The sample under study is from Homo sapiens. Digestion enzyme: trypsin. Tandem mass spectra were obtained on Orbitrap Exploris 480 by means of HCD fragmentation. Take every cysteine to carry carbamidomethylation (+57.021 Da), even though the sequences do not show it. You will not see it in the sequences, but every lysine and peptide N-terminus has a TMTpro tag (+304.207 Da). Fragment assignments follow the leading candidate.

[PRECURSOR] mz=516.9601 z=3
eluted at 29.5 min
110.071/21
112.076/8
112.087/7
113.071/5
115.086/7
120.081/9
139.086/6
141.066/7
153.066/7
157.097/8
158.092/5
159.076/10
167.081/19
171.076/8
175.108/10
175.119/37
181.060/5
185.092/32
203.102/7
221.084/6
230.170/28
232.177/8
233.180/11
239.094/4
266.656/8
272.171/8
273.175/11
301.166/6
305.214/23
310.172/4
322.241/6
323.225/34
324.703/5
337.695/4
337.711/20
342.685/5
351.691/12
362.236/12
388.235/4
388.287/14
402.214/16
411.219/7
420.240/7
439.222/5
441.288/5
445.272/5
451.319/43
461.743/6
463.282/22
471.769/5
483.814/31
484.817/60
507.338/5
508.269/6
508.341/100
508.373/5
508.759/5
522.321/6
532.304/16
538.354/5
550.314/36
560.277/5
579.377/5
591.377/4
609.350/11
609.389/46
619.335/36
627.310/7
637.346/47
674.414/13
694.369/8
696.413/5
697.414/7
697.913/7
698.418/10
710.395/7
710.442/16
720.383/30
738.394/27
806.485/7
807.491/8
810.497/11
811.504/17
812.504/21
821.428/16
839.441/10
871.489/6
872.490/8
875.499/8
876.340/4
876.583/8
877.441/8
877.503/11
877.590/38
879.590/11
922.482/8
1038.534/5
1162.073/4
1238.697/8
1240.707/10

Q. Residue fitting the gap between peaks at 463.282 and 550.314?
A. Gap 87.032: serine (S), residue mass 87.032.

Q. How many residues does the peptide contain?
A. Peptide length = 10 residues.

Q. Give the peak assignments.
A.
ion	m/z
tag ion	305.21
b1	362.24
b2-H2O	445.27
y1	451.32
b2	463.28
y2	508.34
a3	522.32
b3-H2O	532.30
b3	550.31
y3-H2O	591.38
a4	609.35
y3	609.39
b4-H2O	619.34
b4	637.35
a5	710.40
y4	710.44
b5-H2O	720.38
b5	738.39
b6-H2O	821.43
b6	839.44
b7-H2O	922.48

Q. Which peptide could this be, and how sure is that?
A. GTSSTTTTGK (99%)

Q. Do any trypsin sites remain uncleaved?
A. Count: 0.

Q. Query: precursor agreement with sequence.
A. The expected m/z is 516.9623, making the error -4.3 ppm.

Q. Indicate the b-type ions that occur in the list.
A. b1, b2, b3, b4, b5 and b6.